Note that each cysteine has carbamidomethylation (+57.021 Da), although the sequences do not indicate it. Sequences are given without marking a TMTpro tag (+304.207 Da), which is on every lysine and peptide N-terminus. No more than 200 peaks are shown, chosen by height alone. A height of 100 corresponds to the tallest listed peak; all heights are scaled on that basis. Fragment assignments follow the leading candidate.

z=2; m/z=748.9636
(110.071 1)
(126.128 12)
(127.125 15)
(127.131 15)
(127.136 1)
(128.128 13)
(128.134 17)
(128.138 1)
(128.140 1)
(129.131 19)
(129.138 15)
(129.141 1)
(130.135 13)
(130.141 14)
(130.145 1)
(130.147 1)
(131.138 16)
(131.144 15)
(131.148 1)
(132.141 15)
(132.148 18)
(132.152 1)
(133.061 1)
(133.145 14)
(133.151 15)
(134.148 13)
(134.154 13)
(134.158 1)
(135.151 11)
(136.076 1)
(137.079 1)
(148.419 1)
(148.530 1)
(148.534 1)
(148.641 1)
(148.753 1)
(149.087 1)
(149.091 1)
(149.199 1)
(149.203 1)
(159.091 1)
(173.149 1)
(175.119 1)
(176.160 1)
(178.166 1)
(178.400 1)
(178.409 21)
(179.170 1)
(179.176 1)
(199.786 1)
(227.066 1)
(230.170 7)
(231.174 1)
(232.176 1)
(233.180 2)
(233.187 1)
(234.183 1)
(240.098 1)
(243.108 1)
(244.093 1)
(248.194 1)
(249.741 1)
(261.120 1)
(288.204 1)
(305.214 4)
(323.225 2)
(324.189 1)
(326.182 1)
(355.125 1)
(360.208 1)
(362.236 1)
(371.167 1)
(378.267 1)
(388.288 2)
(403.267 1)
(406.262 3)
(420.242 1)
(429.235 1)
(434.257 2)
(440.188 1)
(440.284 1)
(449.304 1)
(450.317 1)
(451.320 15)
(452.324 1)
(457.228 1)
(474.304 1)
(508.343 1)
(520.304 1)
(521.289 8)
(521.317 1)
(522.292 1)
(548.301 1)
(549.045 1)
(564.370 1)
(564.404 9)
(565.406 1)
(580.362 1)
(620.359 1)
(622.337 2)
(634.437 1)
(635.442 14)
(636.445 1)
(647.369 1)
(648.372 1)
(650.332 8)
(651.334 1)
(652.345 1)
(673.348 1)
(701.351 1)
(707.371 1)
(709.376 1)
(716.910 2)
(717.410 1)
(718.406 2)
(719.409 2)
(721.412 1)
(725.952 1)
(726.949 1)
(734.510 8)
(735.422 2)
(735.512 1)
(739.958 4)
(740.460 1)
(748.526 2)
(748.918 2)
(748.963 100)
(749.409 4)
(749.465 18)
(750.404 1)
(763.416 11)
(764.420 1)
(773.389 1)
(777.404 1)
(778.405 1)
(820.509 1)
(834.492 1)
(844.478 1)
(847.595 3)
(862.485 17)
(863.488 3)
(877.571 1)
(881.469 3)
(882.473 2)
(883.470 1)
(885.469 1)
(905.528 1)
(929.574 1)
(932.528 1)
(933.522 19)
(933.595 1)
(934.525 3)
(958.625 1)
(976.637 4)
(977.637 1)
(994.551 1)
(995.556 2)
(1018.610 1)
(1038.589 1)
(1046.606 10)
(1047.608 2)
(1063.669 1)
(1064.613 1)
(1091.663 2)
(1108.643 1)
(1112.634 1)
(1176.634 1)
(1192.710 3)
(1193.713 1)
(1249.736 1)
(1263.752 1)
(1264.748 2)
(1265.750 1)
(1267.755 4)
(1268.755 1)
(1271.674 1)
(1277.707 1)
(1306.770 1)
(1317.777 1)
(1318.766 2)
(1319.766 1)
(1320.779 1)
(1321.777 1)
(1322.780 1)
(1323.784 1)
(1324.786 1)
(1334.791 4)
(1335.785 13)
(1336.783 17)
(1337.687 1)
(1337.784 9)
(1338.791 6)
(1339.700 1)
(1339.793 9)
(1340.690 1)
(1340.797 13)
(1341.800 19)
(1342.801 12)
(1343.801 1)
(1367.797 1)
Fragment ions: 126.13: tag reporter | 127.13: tag reporter | 127.13: tag reporter | 127.14: tag reporter | 128.13: tag reporter | 128.13: tag reporter | 128.14: tag reporter | 128.14: tag reporter | 129.13: tag reporter | 129.14: tag reporter | 129.14: tag reporter | 130.14: tag reporter | 130.14: tag reporter | 130.15: tag reporter | 130.15: tag reporter | 131.14: tag reporter | 131.14: tag reporter | 131.15: tag reporter | 132.14: tag reporter | 132.15: tag reporter | 132.15: tag reporter | 133.15: tag reporter | 133.15: tag reporter | 134.15: tag reporter | 134.15: tag reporter | 134.16: tag reporter | 135.15: tag reporter | 305.21: tag ion | 378.27: a1 | 406.26: b1 | 451.32: y1 | 452.32: y1+i | 457.23: int DEIV | 521.29: b2 | 522.29: b2+i | 564.40: y2 | 565.41: y2+i | 622.34: a3 | 635.44: y3 | 636.45: y3+i | 650.33: b3 | 651.33: b3+i | 734.51: y4 | 735.42: a4 | 735.51: y4+i | 739.96: parent-H2O^2 | 740.46: parent-H2O^2+i | 748.96: parent^2 | 749.47: parent^2+i | 763.42: b4 | 764.42: b4+i | 834.49: a5 | 844.48: b5-H2O | 847.60: y5 | 862.49: b5 | 863.49: b5+i | 905.53: a6 | 933.52: b6 | 934.53: b6+i | 958.63: y6-H2O | 976.64: y6 | 977.64: y6+i | 1018.61: a7 | 1046.61: b7 | 1047.61: b7+i | 1091.66: y7
First choice: TDEIVALK - 99%
Modified residues: only the fixed ones; Calculated mass: 1495.9107 Da; Matched intensity: 71%; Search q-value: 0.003; Measured neutral mass: 1495.913 Da; Residues the ladder does not order: none

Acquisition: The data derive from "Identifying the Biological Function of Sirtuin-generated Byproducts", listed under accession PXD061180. The analysed material came from Homo sapiens. Sample details: strain: HCT116; material: cell lysate; extract: soluble fraction after 48-58 °C heat gradient; multiplexed treatments: water control, O-acetyl-ADP-ribose, ADP-ribose, nicotinamide, NAD, AMP (1 mM each). The protein sample was treated with trypsin for digestion. The instrument was Orbitrap Fusion Lumos, and the fragmentation method was HCD.